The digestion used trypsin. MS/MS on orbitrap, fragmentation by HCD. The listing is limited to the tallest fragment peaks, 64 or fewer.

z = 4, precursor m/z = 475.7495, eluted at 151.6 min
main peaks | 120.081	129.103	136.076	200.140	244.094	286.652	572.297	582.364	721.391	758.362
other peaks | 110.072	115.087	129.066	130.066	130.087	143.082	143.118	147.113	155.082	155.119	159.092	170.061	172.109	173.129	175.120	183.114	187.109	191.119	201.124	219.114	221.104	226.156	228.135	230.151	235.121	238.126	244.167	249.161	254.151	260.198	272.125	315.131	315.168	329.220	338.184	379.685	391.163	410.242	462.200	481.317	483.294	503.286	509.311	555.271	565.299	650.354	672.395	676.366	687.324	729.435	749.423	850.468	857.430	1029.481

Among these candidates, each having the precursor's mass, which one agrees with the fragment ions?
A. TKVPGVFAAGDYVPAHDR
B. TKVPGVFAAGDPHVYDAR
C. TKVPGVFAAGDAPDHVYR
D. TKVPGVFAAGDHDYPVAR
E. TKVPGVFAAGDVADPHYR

Which one? E, TKVPGVFAAGDVADPHYR.

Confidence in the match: confident, 99%
Ion assignments:
- 110.07: imm H
- 115.09: int(AA-28)
- 120.08: imm F
- 129.07: int(AG)
- 136.08: imm Y
- 143.08: int(AA)
- 155.08: int(PG)
- 175.12: y1
- 191.12: int(FA-28)
- 219.11: int(FA)
- 230.15: b2
- 235.12: int(PH)
- 238.13: y3^2
- 244.09: int(AGD)
- 254.15: int(VPG)
- 272.13: int(GDV)
- 286.65: y4^2
- 315.13: int(AAGD)
- 329.22: b3
- 338.18: y2
- 379.69: y6^2
- 483.29: b5
- 555.27: y4-17
- 572.30: y4
- 582.36: b6
- 687.32: y5
- 729.44: b7
- 758.36: y6
- 857.43: y7
- 1029.48: y9